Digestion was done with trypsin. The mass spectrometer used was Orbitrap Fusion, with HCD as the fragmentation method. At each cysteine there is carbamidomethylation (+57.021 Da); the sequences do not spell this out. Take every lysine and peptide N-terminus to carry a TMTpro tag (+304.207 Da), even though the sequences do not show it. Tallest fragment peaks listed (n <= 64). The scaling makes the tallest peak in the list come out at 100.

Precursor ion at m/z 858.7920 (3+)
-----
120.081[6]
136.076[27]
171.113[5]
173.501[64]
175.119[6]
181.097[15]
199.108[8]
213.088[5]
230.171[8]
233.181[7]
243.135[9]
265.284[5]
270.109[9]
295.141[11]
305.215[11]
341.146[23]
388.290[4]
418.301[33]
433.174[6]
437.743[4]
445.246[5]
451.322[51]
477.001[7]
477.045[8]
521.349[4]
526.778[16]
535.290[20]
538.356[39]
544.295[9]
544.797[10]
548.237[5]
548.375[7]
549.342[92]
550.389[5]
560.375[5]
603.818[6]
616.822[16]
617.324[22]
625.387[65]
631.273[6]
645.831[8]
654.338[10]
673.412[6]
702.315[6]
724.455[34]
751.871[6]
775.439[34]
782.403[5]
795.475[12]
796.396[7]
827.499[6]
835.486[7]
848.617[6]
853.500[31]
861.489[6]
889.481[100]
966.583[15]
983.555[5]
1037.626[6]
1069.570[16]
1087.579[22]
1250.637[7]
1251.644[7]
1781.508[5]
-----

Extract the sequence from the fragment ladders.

Precursor at m/z 858.7920 and 3+, hence neutral mass 2573.354 Da.

From the C-terminus, the y series, with water plus one proton (19.018) as its origin:
y1 451.322: +432.304 = K(+304.21)
y2 538.356: +87.034 = S
y3 625.387: +87.031 = S
y4 724.455: +99.068 = V
y5 853.500: +129.045 = E
y6 966.583: +113.083 = L/I
y7 1037.626: +71.043 = A
What is left from the last y ion to MH+: 1536.74 = a stretch that the mass alone does not identify

Series: b; read from: N-terminus; start: a proton (1.007):
b1 418.301: +417.294 = L/I with the terminal +304.21
b2 549.342: +131.041 = M
b4 775.439: +226.097 = possibly E + P
b5 889.481: +114.042 = N
b7 1087.579: +198.098 = possibly P + T
b8 1250.637: +163.058 = Y

Given the precursor mass, the b ion at 1250.637 and the y ion at 1037.626 break bonds that are 287.11 apart: a stretch that the mass alone does not identify

Reading, N- to C-terminus: LM[gap 226.097]N[gap 198.098]Y[gap 287.11]ALEVSSK (unresolved stretches are given as masses). Mass does not tell L from I, so L stands for either.

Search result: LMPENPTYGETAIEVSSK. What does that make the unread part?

226.097 = PE (calculated 226.095)
198.098 = PT (calculated 198.100)
287.11 = GET (calculated 287.112)
The whole peptide comes to 2573.354 Da, against 2573.354 measured.

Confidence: 0.99
Identified fragments: 451.322 y1+, 538.356 y2+, 625.387 y3+, 724.455 y4+, 853.500 y5+, 966.583 y6+, 1037.626 y7+, 418.301 b1+, 549.342 b2+, 775.439 b4+, 889.481 b5+, 1087.579 b7+, 1250.637 b8+, 835.486 y5-H2O+, 1069.570 b7-H2O+, 521.349 a2+, 861.489 a5+, 171.113 internal PT-CO, 181.097 internal PT-H2O, 199.108 internal PT, 243.135 internal IE, 341.146 internal PEN, 548.237 internal PTYGE, 702.315 internal PENPTY, 136.076 imm(Y), 305.215 whole tag, 1251.644 b8+ isotope